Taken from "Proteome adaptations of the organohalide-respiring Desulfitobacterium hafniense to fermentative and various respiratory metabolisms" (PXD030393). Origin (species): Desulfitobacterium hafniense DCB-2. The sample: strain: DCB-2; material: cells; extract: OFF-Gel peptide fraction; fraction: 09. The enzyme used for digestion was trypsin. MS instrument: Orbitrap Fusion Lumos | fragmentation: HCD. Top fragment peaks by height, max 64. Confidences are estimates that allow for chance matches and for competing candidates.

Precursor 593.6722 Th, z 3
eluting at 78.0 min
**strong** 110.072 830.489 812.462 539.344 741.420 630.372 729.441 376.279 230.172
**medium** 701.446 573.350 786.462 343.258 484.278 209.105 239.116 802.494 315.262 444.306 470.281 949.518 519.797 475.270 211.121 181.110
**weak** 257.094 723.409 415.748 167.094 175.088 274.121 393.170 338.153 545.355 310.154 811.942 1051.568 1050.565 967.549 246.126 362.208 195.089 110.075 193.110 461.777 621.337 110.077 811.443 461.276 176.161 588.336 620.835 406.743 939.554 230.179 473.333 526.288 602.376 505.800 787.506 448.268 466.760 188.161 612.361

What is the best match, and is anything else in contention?
(tmt)-ITEGVTHAW(ox)YK(tmt)
Confidence in the match: fairly confident, 90%

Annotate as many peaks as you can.
110.07 [H immonium] | 181.11 [internal HA-28] | 209.11 [internal HA] | 211.12 [internal TH-28] | 230.17 [tag ion] | 239.12 [internal TH] | 246.13 [internal AW(ox)-28] | 274.12 [internal AW(ox)] | 310.15 [internal THA] | 315.26 [a1] | 343.26 [b1] | 376.28 [y1] | 444.31 [b2] | 475.27 [b7-18^2] | 484.28 [b7^2] | 519.80 [b8^2] | 539.34 [y2] | 545.36 [a3] | 573.35 [b3] | 602.38 [a4] | 612.36 [b4-18] | 620.84 [b9^2] | 621.34 [b9^2 M+1] | 630.37 [b4] | 701.45 [a5] | 723.41 [y3-18] | 729.44 [b5] | 741.42 [y3] | 802.49 [a6] | 812.46 [y4] | 830.49 [b6] | 939.55 [a7] | 949.52 [y5] | 967.55 [b7] | 1050.57 [y6] | 1051.57 [y6 M+1]

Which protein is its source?
Hydrogen:quinone oxidoreductase (Dhaf_2742, B8FWF6), residues 298 to 308.